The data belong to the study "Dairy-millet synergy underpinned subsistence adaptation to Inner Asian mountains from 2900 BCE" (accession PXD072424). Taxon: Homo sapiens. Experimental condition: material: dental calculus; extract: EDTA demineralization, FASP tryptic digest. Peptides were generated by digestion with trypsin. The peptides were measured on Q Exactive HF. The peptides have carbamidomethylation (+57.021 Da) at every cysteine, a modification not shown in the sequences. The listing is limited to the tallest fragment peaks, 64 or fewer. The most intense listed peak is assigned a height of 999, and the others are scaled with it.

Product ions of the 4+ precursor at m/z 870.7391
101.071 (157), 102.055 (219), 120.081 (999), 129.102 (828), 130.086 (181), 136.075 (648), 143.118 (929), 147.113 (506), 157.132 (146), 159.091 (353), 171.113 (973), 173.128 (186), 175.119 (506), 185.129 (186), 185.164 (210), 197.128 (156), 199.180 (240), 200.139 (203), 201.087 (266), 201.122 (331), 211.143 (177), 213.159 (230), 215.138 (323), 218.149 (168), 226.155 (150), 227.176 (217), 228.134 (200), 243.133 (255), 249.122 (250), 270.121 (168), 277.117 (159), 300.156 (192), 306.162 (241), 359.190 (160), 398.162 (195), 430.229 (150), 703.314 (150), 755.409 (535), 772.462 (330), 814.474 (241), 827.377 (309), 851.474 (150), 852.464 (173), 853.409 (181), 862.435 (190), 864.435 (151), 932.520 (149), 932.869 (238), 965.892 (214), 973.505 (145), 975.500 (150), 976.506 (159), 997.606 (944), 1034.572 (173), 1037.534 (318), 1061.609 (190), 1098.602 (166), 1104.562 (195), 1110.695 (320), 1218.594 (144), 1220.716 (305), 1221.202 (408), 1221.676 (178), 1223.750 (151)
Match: VAEGTQVLELPFKGDDITMVLILPKPEKSLAK [0.90]
Modified residues: none
Chemical formula: C159H267N37O47S
Monoisotopic mass: 3478.9361 Da
Mass error: -2.5 ppm
Matched intensity: 44%
Observed mass: 3478.927 Da
Order not shown by the fragments: V1-A2, G4-V7, L8-L10, P11-K13, G14-L21, P24-K25, P26-L30
What each peak is: imm. Q 101.07; imm. E 102.06; imm. F 120.08; y1-H2O+ 129.10; y1-NH3+ 130.09; a2+ 143.12; y1+ 147.11; b2+ 171.11; y2-H2O+ 200.14; y2-NH3+ 201.12; y2+ 218.15; b3+ 300.16; y7+ 772.46; y25+++ 932.52; y9+ 997.61; y19++ 1034.57; y10+ 1110.70; y22++ 1220.72; y11+ 1223.75